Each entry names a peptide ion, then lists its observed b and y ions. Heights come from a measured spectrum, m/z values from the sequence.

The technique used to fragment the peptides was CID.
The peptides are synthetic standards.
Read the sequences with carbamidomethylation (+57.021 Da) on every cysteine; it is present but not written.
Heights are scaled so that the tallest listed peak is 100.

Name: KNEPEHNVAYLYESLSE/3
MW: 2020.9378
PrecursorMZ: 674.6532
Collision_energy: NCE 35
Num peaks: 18
235.092 11 y(2)+
425.196 2 b(7)++
435.209 2 y(4)+
474.730 5 b(8)++
510.249 6 b(9)++
564.251 3 y(5)+
591.781 13 b(10)++
648.323 14 b(11)++
727.314 4 y(6)+
729.854 7 b(12)++
794.376 10 b(13)++
825.886 2 y(14)++
837.892 17 b(14)++
840.399 3 y(7)+
894.434 100 b(15)++
937.950 60 b(16)++
947.429 2 y(16)++
1003.462 2 y(8)+

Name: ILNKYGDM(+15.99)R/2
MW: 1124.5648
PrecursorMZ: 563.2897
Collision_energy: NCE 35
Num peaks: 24
175.119 5 y(1)+
227.175 9 b(2)+
235.160 2 b(4)++
247.605 1 y(4)++
316.692 2 b(5)++
322.154 50 y(2)+
329.137 2 y(5)++
341.218 1 b(3)+
393.184 3 y(6)++
402.716 10 b(7)++
437.181 12 y(3)+
450.206 88 y(7)++
469.313 89 b(4)+
476.234 3 b(8)++
494.203 38 y(4)+
506.748 71 y(8)++
632.377 21 b(5)+
657.266 100 y(5)+
689.398 9 b(6)+
785.361 2 y(6)+
804.425 37 b(7)+
899.404 38 y(7)+
951.460 4 b(8)+
1012.488 2 y(8)+

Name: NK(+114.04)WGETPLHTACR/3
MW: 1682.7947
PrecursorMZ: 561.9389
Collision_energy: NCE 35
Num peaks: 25
300.648 3 b(4)++
322.650 7 y(5)++
335.150 1 y(2)+
357.188 28 b(2)+
379.192 1 y(6)++
406.187 5 y(3)+
427.719 15 y(7)++
464.220 1 b(7)++
478.243 33 y(8)++
507.234 13 y(4)+
520.762 3 b(8)++
543.267 43 b(3)+
571.275 20 y(10)++
589.291 4 b(9)++
600.289 1 b(4)+
639.815 2 b(10)++
644.293 9 y(5)+
664.314 100 y(11)++
729.331 6 b(5)+
757.377 3 y(6)+
785.383 4 y(12)++
830.379 3 b(6)+
854.430 7 y(7)+
955.478 1 y(8)+
1040.516 2 b(8)+

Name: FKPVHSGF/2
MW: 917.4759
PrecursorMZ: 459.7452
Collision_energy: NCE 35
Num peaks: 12
166.086 3 y(1)+
223.108 1 y(2)+
276.171 34 b(2)+
310.140 3 y(3)+
322.164 1 y(6)++
377.206 4 b(7)++
386.211 3 y(7)++
447.199 5 y(4)+
609.351 5 b(5)+
643.320 100 y(6)+
696.383 1 b(6)+
753.404 2 b(7)+

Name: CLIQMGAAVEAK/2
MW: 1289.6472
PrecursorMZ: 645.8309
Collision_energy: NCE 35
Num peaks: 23
218.150 11 y(2)+
274.122 38 b(2)+
294.671 2 y(6)++
347.193 24 y(3)+
387.206 60 b(3)+
388.702 7 y(8)++
446.261 24 y(4)+
452.731 1 y(9)++
509.273 12 y(10)++
515.265 34 b(4)+
517.298 32 y(5)+
565.816 6 y(11)++
588.335 18 y(6)+
703.327 8 b(6)+
774.364 13 b(7)+
776.397 56 y(8)+
845.401 19 b(8)+
904.456 98 y(9)+
944.469 32 b(9)+
1017.540 100 y(10)+
1073.512 15 b(10)+
1130.624 3 y(11)+
1144.549 11 b(11)+

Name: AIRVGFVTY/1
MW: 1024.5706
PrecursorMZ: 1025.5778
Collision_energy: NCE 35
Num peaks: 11
341.230 34 b(3)+
440.298 10 b(4)+
497.319 10 b(5)+
529.266 3 y(4)+
586.287 2 y(5)+
644.388 27 b(6)+
685.356 10 y(6)+
743.456 49 b(7)+
841.457 27 y(7)+
844.504 100 b(8)+
954.541 8 y(8)+

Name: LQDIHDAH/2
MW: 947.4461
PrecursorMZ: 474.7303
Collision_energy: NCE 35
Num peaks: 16
156.077 5 y(1)+
227.114 9 y(2)+
242.150 22 b(2)+
342.141 6 y(3)+
354.159 2 y(6)++
357.177 7 b(3)+
361.677 1 b(6)++
397.196 6 b(7)++
418.188 12 y(7)++
479.200 1 y(4)+
592.284 6 y(5)+
607.320 4 b(5)+
707.311 100 y(6)+
722.347 10 b(6)+
793.384 6 b(7)+
835.369 2 y(7)+

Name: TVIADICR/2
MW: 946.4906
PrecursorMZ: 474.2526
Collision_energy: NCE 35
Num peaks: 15
175.119 51 y(1)+
201.123 41 b(2)+
314.207 16 b(3)+
317.652 3 y(5)++
335.150 6 y(2)+
374.195 43 y(6)++
385.245 13 b(4)+
423.729 6 y(7)++
448.234 17 y(3)+
500.271 6 b(5)+
563.261 20 y(4)+
613.356 4 b(6)+
634.298 39 y(5)+
747.382 100 y(6)+
773.386 22 b(7)+

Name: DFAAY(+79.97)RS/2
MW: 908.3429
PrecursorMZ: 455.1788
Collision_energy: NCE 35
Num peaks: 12
262.151 4 y(2)+
263.103 53 b(2)+
288.613 2 y(4)++
334.140 34 b(3)+
397.665 3 y(6)++
402.657 6 b(6)++
405.177 18 b(4)+
505.181 30 y(3)+
576.218 54 y(4)+
647.255 100 y(5)+
648.207 25 b(5)+
804.308 1 b(6)+

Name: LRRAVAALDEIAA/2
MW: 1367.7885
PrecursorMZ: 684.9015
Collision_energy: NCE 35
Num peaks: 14
270.192 2 b(2)+
369.740 2 b(7)++
426.294 7 b(3)+
483.796 100 b(9)++
497.331 1 b(4)+
548.317 25 b(10)++
596.399 2 b(5)+
604.859 10 b(11)++
628.359 1 y(12)++
631.330 6 y(6)+
640.378 13 b(12)++
667.436 11 b(6)+
966.584 1 b(9)+
1099.611 1 y(11)+

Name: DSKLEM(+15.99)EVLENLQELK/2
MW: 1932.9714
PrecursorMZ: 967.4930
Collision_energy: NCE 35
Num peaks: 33
331.161 2 b(3)+
389.239 5 y(3)+
444.245 9 b(4)+
517.298 8 y(4)+
573.288 10 b(5)+
630.382 10 y(5)+
652.806 2 b(11)++
709.348 4 b(12)++
720.323 4 b(6)+
744.425 36 y(6)+
745.874 8 y(12)++
773.377 2 b(13)++
802.416 2 y(13)++
837.898 9 b(14)++
849.366 7 b(7)+
866.464 20 y(14)++
873.468 45 y(7)+
894.440 5 b(15)++
909.979 100 y(15)++
948.434 17 b(8)+
986.552 56 y(8)+
1061.518 16 b(9)+
1085.620 30 y(9)+
1190.561 16 b(10)+
1214.663 24 y(10)+
1304.604 7 b(11)+
1361.698 27 y(11)+
1417.688 9 b(12)+
1490.741 25 y(12)+
1545.746 6 b(13)+
1603.825 15 y(13)+
1674.789 8 b(14)+
1787.873 4 b(15)+